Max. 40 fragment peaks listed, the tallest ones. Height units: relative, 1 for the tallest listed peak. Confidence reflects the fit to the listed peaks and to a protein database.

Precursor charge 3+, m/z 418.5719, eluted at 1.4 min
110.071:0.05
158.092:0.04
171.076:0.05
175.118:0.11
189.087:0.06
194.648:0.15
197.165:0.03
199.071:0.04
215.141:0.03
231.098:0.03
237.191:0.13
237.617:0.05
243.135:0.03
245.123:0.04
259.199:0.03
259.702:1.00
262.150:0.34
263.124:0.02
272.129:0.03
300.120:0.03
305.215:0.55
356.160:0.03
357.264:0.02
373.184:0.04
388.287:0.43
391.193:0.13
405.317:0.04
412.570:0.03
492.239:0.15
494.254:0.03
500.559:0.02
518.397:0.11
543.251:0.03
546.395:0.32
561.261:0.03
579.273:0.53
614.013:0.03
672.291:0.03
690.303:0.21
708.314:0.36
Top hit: K(+304.21)LESTESR (95%)
Mods: a TMTpro tag on K1
Precursor mass error: -0.7 ppm
Backbone bonds with an ion: 6 of 7
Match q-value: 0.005
Protein match: Prelamin-A/C (LMNA, P02545)
Protein's organism: Homo sapiens
Measured neutral mass: 1252.694 Da
Stretches of unproven order: K1-L2
Interpreted peaks: 158.092 = y1-NH3, 171.076 = int ST-H2O, 175.118 = y1, 189.087 = int ST, 231.098 = int TE, 237.617 = y4-H2O++, 243.135 = int LE, 245.123 = y2-NH3, 262.150 = y2, 305.215 = intact tag, 373.184 = y3-H2O, 391.193 = y3, 405.317 = a1, 412.570 = precursor-H2O+++, 492.239 = y4, 518.397 = a2, 546.395 = b2, 561.261 = y5-H2O, 579.273 = y5, 690.303 = y6-H2O, 708.314 = y6

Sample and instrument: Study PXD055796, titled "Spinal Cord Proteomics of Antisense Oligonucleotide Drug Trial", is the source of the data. The origin of the sample is Homo sapiens. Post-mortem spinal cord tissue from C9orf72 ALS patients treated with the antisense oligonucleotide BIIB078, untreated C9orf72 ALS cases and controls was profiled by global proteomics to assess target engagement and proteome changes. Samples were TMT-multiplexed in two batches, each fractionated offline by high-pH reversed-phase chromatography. The digestion used trypsin. Fragment spectra were generated by HCD and measured on Orbitrap Astral.